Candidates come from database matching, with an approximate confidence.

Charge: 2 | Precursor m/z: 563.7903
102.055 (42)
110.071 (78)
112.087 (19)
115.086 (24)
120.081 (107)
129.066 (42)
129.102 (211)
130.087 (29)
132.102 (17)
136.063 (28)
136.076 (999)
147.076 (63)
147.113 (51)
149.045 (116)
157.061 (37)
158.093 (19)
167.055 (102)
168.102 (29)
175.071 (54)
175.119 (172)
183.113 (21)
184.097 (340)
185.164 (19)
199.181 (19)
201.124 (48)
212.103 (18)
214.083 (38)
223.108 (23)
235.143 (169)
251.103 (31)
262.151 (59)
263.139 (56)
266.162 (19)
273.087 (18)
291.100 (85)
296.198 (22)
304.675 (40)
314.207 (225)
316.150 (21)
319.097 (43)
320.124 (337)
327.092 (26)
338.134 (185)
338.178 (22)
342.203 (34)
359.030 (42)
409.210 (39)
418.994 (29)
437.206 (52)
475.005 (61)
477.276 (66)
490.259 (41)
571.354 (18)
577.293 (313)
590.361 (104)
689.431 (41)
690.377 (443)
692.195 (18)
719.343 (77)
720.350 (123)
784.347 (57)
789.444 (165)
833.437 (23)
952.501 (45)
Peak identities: 175.12 y1 | 262.15 y2 | 490.26 y3 | 577.29 y4 | 690.38 y5 | 789.44 y6 | 952.50 y7 | 175.07 b2 | 338.13 b3 | 437.21 b4 | 158.09 y1-NH3 | 157.06 b2-H2O | 320.12 b3-H2O | 147.08 a2 | 409.21 a4 | 183.11 internal-LS-H2O | 201.12 internal-LS | 223.11 internal-SY-CO | 235.14 internal-YV-CO | 251.10 internal-SY | 263.14 internal-YV | 316.15 internal-SK[+100.0160] | 112.09 imm R-NH3 | 136.08 imm Y
Rank 1: SSYVLSK[+100.0160]SR, 99%
Elemental formula: C48H79N13O18 | Monoisotopic mass: 1125.5666 Da | Matched intensity: 58% | Organism: Mus musculus | Order not shown by the fragments: none

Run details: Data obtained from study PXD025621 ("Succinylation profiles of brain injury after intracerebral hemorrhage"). The sample was taken from Mus musculus. Sample details: strain: C57BL/6; material: brain tissue; treatment: sham (saline injection); time: 3 days after surgery; extract: succinyllysine-enriched peptides. Proteins were subjected to digestion with trypsin. Which instrument and fragmentation? Q Exactive HF and HCD.